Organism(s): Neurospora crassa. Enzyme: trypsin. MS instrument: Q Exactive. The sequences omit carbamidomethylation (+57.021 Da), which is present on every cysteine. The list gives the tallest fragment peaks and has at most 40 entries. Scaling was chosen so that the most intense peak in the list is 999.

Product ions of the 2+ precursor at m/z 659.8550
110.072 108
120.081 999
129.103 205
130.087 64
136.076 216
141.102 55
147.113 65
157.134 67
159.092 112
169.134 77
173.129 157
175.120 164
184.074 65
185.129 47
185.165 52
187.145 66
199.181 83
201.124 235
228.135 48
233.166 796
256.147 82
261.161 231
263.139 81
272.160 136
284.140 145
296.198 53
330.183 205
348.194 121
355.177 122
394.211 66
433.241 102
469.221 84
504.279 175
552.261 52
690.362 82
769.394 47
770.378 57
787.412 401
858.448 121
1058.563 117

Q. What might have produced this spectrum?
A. FISLAPWANTAK (confidence 90%)

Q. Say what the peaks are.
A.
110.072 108 unknown
120.081 999 immonium F
129.103 205 y1-H2O
130.087 64 y1-NH3
136.076 216 unknown
141.102 55 unknown
147.113 65 y1
157.134 67 int LA-CO
159.092 112 immonium W
169.134 77 unknown
173.129 157 unknown
175.120 164 unknown
184.074 65 unknown
185.129 47 int LA
185.165 52 unknown
187.145 66 unknown
199.181 83 unknown
201.124 235 y2-NH3
228.135 48 unknown
233.166 796 a2
256.147 82 int PW-CO
261.161 231 b2
263.139 81 unknown
272.160 136 int SLA
284.140 145 int PW
296.198 53 unknown
330.183 205 b3-H2O
348.194 121 b3
355.177 122 int APW
394.211 66 y7 2+
433.241 102 y4
469.221 84 int PWAN
504.279 175 y5
552.261 52 unknown
690.362 82 y6
769.394 47 y7-H2O
770.378 57 y7-NH3
787.412 401 y7
858.448 121 y8
1058.563 117 y10

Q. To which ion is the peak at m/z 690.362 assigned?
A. What appears at m/z 690.362 is y6, namely the last 6 residues (WANTAK), charge 1+.

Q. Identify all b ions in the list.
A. b2 and b3.